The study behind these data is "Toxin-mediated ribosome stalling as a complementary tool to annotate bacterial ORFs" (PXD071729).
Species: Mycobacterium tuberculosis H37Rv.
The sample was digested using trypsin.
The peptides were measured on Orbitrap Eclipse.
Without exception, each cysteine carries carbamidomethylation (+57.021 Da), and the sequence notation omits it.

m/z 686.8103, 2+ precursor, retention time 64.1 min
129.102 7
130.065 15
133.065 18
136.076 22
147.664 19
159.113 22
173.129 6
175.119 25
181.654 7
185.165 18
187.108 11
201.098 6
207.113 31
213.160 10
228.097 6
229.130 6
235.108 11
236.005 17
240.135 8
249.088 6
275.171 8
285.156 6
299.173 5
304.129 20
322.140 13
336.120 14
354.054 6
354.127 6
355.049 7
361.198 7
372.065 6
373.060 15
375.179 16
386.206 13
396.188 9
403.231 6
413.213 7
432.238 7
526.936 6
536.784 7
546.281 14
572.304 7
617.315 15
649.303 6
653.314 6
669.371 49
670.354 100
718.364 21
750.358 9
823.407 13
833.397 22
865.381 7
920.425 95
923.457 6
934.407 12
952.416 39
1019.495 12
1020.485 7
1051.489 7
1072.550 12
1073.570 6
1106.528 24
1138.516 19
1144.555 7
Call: not identified
Measured neutral mass: 1371.606 Da